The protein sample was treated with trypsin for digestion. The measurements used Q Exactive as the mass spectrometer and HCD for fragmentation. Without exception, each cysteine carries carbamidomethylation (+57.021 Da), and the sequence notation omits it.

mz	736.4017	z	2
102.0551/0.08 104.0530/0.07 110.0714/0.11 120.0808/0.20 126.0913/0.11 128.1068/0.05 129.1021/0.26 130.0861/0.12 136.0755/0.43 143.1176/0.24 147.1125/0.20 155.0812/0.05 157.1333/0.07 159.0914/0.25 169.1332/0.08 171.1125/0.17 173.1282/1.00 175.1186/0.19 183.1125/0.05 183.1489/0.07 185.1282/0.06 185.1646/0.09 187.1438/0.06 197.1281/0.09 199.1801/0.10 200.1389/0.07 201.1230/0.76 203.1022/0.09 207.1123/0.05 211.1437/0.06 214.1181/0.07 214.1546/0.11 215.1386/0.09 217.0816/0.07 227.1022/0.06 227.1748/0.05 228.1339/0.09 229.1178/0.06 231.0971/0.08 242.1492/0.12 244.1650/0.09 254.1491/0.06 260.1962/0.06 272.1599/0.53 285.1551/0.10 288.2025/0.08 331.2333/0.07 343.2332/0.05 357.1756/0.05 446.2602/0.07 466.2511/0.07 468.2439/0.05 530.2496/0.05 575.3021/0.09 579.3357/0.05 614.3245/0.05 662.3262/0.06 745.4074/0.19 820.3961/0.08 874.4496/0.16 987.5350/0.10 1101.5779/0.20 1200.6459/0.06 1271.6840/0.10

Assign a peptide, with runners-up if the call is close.
TVAVNLEGIEN[Deamidated]ALK
Reliability: firm

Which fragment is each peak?
imm E at 102.0551; y1-H2O at 129.1021; y1-NH3 at 130.0861; internal-VA-CO at 143.1176; y1 at 147.1125; internal-AL-CO at 157.1333; internal-VA at 171.1125; a2 at 173.1282; b2-H2O at 183.1125; internal-AL at 185.1282; internal-NL-CO at 200.1389; b2 at 201.1230; internal-VN at 214.1181; internal-NL at 228.1339; a3 at 244.1650; b3-H2O at 254.1491; y2 at 260.1962; b3 at 272.1599; internal-AVN at 285.1551; y3 at 331.2333; internal-NLE at 357.1756; y4 at 446.2602; b5-NH3 at 468.2439; y5 at 575.3021; y7 at 745.4074; y8 at 874.4496; y9 at 987.5350; y10 at 1101.5779; y11 at 1200.6459; y12 at 1271.6840

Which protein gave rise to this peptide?
Methyl-coenzyme M reductase I subunit beta (mcrB, O27236, Methanothermobacter thermautotrophicus), residues 45 to 58.

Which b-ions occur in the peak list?
b2 and b3.

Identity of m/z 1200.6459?
The identity of the m/z 1200.6459 peak is y11: the last 11 residues (VNLEGIENALK), charge 1+.

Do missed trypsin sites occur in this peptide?
None present.